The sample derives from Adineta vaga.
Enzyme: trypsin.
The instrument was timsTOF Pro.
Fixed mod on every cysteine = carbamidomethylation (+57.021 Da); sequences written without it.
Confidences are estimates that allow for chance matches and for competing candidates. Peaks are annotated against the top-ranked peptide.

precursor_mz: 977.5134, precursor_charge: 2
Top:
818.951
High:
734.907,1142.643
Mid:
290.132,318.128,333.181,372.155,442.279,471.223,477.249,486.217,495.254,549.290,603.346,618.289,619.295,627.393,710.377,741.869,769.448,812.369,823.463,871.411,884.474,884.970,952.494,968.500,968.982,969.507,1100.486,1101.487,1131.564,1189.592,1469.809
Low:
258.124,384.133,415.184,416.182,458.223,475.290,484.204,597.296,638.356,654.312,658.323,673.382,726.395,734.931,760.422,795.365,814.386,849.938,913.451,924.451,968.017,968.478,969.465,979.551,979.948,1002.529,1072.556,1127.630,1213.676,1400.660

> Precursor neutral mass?
Multiplying (m/z − 1.00728) by 2 gives a neutral mass of 1953.012 Da.

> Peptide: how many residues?
Residue count: 19.

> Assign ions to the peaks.
ion	m/z
y3 +ADK	333.181
y6 +QIV	673.382
y7 +S	760.422
y11	1142.643
y12 +A	1213.676
y15++ +PAS	734.907
y17++ +PA	818.951
y18++ +M	884.474
b2 +WM	318.128
b3 +P	415.184
b4 +A	486.217
b6 +PA	654.312
b8 +SA	812.369
y15-NH3++	726.395
a2	290.132
a4	458.223
parent-H2O++	968.500
parent-NH3++	968.982
PAPASA internal	495.254
y18++ isotope	884.970

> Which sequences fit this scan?
* WMPAPASAPTLASQIVADK (almost certain)

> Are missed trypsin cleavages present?
Missed sites: 0.